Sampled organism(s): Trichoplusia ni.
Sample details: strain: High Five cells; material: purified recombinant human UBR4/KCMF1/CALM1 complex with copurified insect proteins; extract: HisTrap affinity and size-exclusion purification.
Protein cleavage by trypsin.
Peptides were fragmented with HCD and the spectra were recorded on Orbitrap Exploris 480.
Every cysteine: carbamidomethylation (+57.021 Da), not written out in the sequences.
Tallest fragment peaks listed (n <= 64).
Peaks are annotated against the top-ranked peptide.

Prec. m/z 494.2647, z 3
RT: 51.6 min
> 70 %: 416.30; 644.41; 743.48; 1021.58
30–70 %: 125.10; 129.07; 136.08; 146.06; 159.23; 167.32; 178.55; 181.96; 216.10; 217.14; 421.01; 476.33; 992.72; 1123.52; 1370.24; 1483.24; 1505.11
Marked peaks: 416.30 y3 +IRK, 644.41 y5 +ID, 743.48 y6 +V, 1021.58 y8 +DY, 216.10 b2 +TN, 136.08 immonium Y
Proposed peptides:
- TNMIDYVIDIRK (0.90)
Modifications: none; Chemical formula: C65H109N17O20S; Theoretical neutral mass: 1479.7755 Da; Precursor error: -2.2 ppm; Backbone bonds with an ion: 5 of 11; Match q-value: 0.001; Species: Trichoplusia ni; Neutral mass: 1479.772 Da; Order not fixed by the main ion series: T1-N2, M3-I4, D5-Y6, I8-D9, I10-K12